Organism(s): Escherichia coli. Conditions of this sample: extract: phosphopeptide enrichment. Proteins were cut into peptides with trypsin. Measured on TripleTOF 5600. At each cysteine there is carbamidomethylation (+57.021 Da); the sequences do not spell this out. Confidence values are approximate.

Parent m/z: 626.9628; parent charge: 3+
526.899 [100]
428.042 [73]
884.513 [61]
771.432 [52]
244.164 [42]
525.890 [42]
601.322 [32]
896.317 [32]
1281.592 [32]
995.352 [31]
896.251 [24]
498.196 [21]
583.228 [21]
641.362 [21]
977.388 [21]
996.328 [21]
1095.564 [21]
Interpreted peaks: 244.164: y2, 583.228: b10++, 601.322: y5, 771.432: y7, 884.513: y8, 995.352: b8
Peptide call: S[+79.9663]DDNRNNVIGLLEDPK
Match probability: 90%
Modified residues: phosphorylation on S1 | Intensity explained: 37% | Cleavages seen: 5 of 15 | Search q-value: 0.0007 | Protein match: Tryptophan--tRNA ligase (trpS, P67589) | Position in protein: 199-214 | Stretches of unproven order: S1-V8, L12-D14, P15-K16